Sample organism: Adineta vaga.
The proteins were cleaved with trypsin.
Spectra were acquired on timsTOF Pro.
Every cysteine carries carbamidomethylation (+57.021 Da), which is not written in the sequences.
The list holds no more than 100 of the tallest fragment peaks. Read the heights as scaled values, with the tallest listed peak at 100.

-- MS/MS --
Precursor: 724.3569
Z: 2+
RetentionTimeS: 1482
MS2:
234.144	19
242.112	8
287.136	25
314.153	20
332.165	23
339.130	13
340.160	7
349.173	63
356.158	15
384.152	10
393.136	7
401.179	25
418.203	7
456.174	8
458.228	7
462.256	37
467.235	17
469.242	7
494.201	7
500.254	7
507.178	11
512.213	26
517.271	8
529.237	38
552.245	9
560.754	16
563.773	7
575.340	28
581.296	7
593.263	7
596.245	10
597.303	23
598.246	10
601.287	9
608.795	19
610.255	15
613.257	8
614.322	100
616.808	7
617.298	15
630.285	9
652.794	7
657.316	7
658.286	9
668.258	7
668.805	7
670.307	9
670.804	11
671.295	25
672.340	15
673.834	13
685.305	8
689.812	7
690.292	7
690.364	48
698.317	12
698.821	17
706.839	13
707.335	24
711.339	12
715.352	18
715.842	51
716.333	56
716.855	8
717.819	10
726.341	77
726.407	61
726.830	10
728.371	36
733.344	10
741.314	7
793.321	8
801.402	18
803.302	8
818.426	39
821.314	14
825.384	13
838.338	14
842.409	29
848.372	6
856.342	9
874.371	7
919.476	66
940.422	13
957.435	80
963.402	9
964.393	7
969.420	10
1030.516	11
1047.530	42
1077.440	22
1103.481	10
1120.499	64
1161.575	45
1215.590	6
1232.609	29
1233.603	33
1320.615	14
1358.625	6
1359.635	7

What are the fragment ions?
y2 (234.144) | b3 (287.136) | y3 (349.173) | b4-NH3 (384.152) | b4 (401.179) | internal TQDL (458.228) | y4 (462.256) | b5-NH3 (512.213) | b5 (529.237) | y5 (575.340) | y10²⁺ (581.296) | b6-NH3 (613.257) | y11²⁺ (616.808) | b6 (630.285) | y12²⁺ (673.834) | y6 (690.364) | prec-H2O²⁺ (715.352) | prec-NH3²⁺ (715.842) | b7-NH3 (741.314) | y7-NH3 (801.402) | y7 (818.426) | b8-NH3 (856.342) | y8 (919.476) | b9-NH3 (969.420) | y9-NH3 (1030.516) | y9 (1047.530) | y10 (1161.575) | y11-NH3 (1215.590) | y11 (1232.609) | y11 13C (1233.603)

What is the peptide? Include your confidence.
TNANQTQDLIDSK 0.99